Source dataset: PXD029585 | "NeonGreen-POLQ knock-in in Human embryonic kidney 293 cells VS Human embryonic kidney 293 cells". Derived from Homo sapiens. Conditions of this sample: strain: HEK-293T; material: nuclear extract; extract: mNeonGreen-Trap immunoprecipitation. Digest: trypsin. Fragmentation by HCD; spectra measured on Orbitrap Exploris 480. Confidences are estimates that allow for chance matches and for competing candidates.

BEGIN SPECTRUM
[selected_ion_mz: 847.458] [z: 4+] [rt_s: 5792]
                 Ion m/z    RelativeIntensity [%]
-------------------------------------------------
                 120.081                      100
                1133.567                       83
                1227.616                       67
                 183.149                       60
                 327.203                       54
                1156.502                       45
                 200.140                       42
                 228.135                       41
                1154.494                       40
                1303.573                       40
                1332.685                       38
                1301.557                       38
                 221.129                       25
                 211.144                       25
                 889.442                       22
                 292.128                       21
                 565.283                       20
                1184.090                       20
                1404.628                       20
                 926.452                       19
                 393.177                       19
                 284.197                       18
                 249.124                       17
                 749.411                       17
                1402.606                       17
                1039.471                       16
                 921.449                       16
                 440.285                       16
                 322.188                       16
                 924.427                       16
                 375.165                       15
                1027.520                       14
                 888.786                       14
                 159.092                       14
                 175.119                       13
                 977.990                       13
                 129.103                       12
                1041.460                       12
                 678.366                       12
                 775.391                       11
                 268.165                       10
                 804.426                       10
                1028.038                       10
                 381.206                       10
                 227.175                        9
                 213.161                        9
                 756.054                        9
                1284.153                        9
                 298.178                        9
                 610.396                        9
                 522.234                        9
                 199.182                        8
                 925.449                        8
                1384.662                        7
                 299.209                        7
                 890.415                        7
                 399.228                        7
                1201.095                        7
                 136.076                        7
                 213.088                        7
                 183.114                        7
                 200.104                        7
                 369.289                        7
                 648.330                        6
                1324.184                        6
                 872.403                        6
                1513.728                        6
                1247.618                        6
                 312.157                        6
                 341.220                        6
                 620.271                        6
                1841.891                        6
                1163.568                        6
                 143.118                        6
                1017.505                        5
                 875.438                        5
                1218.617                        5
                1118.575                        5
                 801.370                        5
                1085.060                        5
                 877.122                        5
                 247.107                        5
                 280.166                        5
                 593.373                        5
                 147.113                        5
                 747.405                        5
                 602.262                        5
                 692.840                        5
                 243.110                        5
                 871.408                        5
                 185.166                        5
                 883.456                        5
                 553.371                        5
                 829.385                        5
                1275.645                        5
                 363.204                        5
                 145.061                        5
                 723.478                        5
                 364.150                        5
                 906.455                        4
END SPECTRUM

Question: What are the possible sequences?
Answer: NLVLLGLPISTPDVISQLEHEEELEREVSK (0.99)

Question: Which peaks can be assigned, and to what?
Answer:
- 129.10: y1-H2O
- 147.11: y1
- 200.14: a2
- 228.14: b2
- 268.17: internal GLP
- 280.17: internal PIS-H2O
- 284.20: internal LLG
- 298.18: internal PIS
- 299.21: a3
- 312.16: internal PDV
- 327.20: b3
- 440.29: b4
- 553.37: b5
- 593.37: b6-NH3
- 610.40: b6
- 692.84: y11^2
- 723.48: b7
- 747.41: y6
- 756.05: y19^3
- 888.79: y23^3
- 921.45: y15^2
- 977.99: y16^2
- 1027.52: y17^2
- 1118.58: y9
- 1133.57: y19^2
- 1184.09: y20^2
- 1218.62: y21-H2O^2
- 1227.62: y21^2
- 1247.62: y10
- 1275.65: y22-NH3^2
- 1284.15: y22^2
- 1324.18: y23-NH3^2
- 1332.69: y23^2
- 1384.66: y11
- 1513.73: y12
- 1841.89: y15